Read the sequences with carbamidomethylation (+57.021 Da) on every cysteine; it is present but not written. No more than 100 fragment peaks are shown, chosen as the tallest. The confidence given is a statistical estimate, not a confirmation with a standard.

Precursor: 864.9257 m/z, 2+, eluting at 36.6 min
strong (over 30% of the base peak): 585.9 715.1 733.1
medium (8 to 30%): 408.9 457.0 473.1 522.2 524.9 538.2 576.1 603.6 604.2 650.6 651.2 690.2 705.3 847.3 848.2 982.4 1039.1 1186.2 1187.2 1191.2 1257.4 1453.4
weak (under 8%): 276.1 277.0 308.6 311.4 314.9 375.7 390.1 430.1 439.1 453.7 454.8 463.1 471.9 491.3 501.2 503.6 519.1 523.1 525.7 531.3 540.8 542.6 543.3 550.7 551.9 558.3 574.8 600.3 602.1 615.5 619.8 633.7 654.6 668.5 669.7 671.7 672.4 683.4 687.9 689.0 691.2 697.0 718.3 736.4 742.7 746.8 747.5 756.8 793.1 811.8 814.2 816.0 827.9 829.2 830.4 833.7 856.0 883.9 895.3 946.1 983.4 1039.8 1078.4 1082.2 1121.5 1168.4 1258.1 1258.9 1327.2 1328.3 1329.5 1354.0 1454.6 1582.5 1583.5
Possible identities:
1. SEALAAFGSDEIYVEK, 99%
PTMs: none
Elemental formula: C77H117N17O28
Calculated monoisotopic mass: 1727.8254 Da
From protein: Pyruvate carboxylase (C8U37_10548, A0A2T5IMW3)
Position in protein: 186-201
Species: Trichococcus patagoniensis
Residues whose order the peaks leave open: S1-A5, D10-E11, Y13-V14
Labelled peaks: b14 1453.4; b12 1191.2; y11 1257.4; y5 651.2; y10 1186.2; y9 1039.1; y8 982.4; b7 690.2; y10 iso1 1187.2; y4 538.2; b6-H2O 524.9; y2 276.1; b6 543.3; b11 1078.4; y10-H2O 1168.4; b7 iso1 691.2; y8 iso1 983.4; b15 iso1 1583.5; b6-H2O iso1 525.7; y7 895.3; b15 1582.5; b14 iso1 1454.6

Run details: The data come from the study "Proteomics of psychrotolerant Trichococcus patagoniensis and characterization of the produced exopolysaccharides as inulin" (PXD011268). In terms of species, the sample is from Trichococcus patagoniensis. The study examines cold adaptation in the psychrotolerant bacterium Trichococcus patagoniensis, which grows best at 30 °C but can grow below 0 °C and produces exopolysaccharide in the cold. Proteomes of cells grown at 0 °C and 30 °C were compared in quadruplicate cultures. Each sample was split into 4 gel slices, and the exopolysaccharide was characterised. Sample conditions: strain: DSM 18806T; material: cells; treatment: growth at 30 °C; extract: French press lysate, in-gel tryptic digest; fraction: gel slice d. Enzymatic digestion was performed using trypsin. The peptide ions were fragmented by CID; the mass spectrometer was LTQ Orbitrap. Fragment tolerance: 0.5 m/z.